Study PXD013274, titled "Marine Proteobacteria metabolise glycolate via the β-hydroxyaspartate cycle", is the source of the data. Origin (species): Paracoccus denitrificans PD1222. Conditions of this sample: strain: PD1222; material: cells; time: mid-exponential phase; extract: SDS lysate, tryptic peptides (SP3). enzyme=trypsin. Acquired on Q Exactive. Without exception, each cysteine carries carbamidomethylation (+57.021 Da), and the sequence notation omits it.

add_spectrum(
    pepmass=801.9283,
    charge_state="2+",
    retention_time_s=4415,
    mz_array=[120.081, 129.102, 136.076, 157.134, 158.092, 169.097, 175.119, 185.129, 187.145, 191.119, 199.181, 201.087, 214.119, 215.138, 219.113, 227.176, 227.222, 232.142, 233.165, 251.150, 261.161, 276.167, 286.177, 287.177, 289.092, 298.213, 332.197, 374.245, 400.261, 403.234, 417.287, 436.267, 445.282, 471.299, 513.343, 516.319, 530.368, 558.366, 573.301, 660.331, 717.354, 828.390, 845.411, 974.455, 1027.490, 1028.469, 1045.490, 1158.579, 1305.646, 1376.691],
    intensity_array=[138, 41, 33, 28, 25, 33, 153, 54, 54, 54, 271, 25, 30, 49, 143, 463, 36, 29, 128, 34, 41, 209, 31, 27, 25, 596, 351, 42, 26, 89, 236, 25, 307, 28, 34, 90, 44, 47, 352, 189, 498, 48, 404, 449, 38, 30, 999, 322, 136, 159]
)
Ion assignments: 120.081 = immonium F | 157.134 = internal-LA-CO | 158.092 = y1-NH3 | 169.097 = internal-PA | 175.119 = y1 | 185.129 = internal-LA | 191.119 = internal-AF-CO | 199.181 = a2 | 201.087 = internal-AE | 219.113 = internal-AF | 227.176 = b2 | 233.165 = internal-FI-CO | 261.161 = internal-FI | 276.167 = y2 | 298.213 = b3 | 332.197 = internal-LAF | 403.234 = internal-AFIA | 417.287 = a4 | 445.282 = b4 | 530.368 = a5 | 558.366 = b5 | 573.301 = y5 | 660.331 = y6 | 717.354 = y7 | 828.390 = y8-NH3 | 845.411 = y8 | 974.455 = y9 | 1027.490 = y10-H2O | 1028.469 = y10-NH3 | 1045.490 = y10 | 1158.579 = y11 | 1305.646 = y12 | 1376.691 = y13
Candidates:
1) LLAFIAEQGSPAETR, 0.99
PTMs: none
Elemental formula: C71H115N19O23
Monoisotopic mass: 1601.8413 Da
Precursor mass error: +0.5 ppm
Cleavages seen: 11 of 14
Protein: Two component, sigma54 specific, transcriptional regulator, Fis family (Pden_2964, A1B6A4)
Residues: 250-264
Organism: Paracoccus denitrificans